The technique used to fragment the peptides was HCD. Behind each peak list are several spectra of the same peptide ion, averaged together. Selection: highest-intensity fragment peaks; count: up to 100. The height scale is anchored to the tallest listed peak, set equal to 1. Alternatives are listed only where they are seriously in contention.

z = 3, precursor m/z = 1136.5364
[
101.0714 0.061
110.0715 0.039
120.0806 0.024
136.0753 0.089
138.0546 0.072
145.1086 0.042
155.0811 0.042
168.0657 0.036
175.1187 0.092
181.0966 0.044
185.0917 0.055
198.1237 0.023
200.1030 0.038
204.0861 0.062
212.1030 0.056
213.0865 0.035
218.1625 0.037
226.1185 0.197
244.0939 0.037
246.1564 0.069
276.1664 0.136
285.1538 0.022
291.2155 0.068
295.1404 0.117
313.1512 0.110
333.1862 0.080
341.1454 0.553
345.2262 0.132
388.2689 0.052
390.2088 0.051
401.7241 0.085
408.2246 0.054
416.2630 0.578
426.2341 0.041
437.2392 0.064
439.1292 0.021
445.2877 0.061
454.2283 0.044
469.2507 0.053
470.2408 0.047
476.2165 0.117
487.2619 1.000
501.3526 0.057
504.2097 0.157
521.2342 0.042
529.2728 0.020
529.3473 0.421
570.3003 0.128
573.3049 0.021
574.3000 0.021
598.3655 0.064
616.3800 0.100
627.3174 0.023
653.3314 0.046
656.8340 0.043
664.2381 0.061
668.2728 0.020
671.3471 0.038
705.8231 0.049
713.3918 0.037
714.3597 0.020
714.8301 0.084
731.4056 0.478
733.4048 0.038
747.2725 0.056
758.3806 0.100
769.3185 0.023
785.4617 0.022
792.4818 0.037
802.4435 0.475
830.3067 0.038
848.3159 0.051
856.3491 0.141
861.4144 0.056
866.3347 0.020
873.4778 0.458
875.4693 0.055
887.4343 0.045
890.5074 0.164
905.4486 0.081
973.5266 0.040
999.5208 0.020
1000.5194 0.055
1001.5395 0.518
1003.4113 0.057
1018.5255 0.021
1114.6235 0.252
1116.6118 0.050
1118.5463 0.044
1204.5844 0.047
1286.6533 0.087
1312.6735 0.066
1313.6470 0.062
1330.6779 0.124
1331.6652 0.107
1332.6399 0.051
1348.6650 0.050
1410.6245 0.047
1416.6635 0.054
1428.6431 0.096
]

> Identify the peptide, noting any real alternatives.
[iTRAQ4plex]-TVAISDAAQLPQDYC[Carbamidomethyl]TTPGGTLFSTT[Phospho]PGGTR (confident, 99%)

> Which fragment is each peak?
101.0714 -> immonium Q | 120.0806 -> immonium F | 136.0753 -> immonium Y | 145.1086 -> cleaved tag | 155.0811 -> int(PG) | 175.1187 -> y1 | 198.1237 -> int(PQ-CO) | 200.1030 -> int(AQ) | 212.1030 -> int(PGG) | 218.1625 -> a1 | 226.1185 -> int(PQ) | 244.0939 -> int(QD) | 246.1564 -> b1 | 276.1664 -> y2 | 313.1512 -> int(TPGG) | 333.1862 -> y3 | 341.1454 -> int(PQD) | 345.2262 -> b2 | 388.2689 -> a3 | 390.2088 -> y4 | 416.2630 -> b3 | 426.2341 -> int(PGGTL) | 439.1292 -> int(DYC[Carbamidomethyl]) | 454.2283 -> int(LPQD) | 469.2507 -> y5-H2O | 470.2408 -> y5-NH3 | 487.2619 -> y5 | 501.3526 -> a4 | 504.2097 -> int(PQDY) | 529.3473 -> b4 | 570.3003 -> y6-H3PO4 | 573.3049 -> int(PGGTLF) | 598.3655 -> b5-H2O | 616.3800 -> b5 | 664.2381 -> int(PQDYC[Carbamidomethyl]) | 668.2728 -> y6 | 671.3471 -> y7-H3PO4 | 705.8231 -> y14-H2O^2 | 713.3918 -> b6-H2O | 714.8301 -> y14^2 | 731.4056 -> b6 | 758.3806 -> y8-H3PO4 | 769.3185 -> y7 | 802.4435 -> b7 | 856.3491 -> y8 | 873.4778 -> b8 | 905.4486 -> y9-H3PO4 | 1001.5395 -> b9 | 1003.4113 -> y9 | 1018.5255 -> y10-H3PO4 | 1114.6235 -> b10 | 1330.6779 -> y14-H3PO4 | 1331.6652 -> y14-H3PO4 isotope | 1410.6245 -> y14-H2O | 1428.6431 -> y14